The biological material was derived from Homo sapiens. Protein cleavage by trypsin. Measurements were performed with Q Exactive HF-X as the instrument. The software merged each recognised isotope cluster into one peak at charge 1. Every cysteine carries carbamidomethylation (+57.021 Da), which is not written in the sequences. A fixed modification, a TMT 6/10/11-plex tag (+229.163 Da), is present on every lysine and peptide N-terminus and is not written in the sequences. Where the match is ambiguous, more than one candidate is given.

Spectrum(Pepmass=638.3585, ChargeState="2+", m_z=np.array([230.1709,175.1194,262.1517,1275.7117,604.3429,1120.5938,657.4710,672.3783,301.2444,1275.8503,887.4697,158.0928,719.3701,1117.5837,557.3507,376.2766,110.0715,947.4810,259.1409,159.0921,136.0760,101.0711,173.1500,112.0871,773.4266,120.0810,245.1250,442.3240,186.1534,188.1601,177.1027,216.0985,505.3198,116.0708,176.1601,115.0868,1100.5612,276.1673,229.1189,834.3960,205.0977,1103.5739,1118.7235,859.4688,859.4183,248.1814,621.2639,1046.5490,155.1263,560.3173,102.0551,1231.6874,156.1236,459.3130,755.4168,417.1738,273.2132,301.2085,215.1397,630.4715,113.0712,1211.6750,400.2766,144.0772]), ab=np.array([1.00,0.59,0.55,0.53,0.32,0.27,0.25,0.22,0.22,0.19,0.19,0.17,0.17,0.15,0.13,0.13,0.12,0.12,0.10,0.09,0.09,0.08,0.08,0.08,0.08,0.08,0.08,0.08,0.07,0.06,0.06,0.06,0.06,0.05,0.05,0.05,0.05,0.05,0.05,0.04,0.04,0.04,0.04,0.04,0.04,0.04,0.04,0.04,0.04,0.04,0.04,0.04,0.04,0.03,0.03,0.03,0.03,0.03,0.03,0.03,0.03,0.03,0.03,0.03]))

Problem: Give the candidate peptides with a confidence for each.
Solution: VIDDTNITR, probability 99%

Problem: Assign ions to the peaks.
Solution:
230.1709  whole tag
175.1194  y1
1275.7117  prec
604.3429  y5
672.3783  b4
301.2444  a1
887.4697  b6
158.0928  y1-NH3
719.3701  y6
557.3507  b3
947.4810  y8
259.1409  y2-NH3
112.0871  immonium R-NH3
773.4266  b5
442.3240  b2
276.1673  y2
834.3960  y7
859.4688  a6
755.4168  b5-H2O

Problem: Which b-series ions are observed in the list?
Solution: b2, b3, b4, b5 and b6.